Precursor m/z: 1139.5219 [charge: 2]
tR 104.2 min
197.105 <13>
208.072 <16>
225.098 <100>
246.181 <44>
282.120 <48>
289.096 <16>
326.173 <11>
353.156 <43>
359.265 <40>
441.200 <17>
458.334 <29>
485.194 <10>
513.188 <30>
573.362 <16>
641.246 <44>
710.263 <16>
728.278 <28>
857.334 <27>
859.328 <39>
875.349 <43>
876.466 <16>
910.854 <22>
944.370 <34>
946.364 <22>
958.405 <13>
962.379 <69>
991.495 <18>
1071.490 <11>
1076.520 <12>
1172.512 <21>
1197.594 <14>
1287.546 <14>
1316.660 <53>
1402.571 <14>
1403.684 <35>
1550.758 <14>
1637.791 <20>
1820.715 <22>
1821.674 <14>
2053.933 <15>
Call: SHGAC(+57.02)QSFSPLDDSSEDVLVK
Conf.: 99%
Other contenders: none in contention
Error: +3.2 ppm
Matched intensity: 87%
Cleavages seen: 15 of 20
Protein: Uncharacterized protein Y92H12BR.3 (Y92H12BR.3, Q9BPN8)
Residues: 334-354
Species: Caenorhabditis elegans
Precursor neutral mass: 2277.029 Da
Specificity: one end was not made by the enzyme
Residues the ladder does not order: S1-H2, P10-L11, S14-E16, V20-K21
Explained peaks:
246.181,y2+
359.265,y3+
458.334,y4+
573.362,y5+
876.466,y8+
991.495,y9+
1316.660,y12+
1403.684,y13+
1550.758,y14+
1637.791,y15+
2053.933,y19+
225.098,b2+
282.120,b3+
353.156,b4+
513.188,b5+
641.246,b6+
728.278,b7+
875.349,b8+
962.379,b9+
1172.512,b11+
1287.546,b12+
1402.571,b13+
1820.715,b17+
910.854,b17++
710.263,b7-H2O+
857.334,b8-H2O+
944.370,b9-H2O+
197.105,a2+
485.194,a5+
289.096,C(+57.02)Q internal
326.173,PLD internal
441.200,PLDD internal

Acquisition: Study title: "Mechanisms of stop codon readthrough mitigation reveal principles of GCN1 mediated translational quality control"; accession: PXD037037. Organisms in this study: Caenorhabditis elegans and Homo sapiens. The protease here was trypsin. For these measurements the instrument was Q Exactive HF and fragmentation was done by HCD.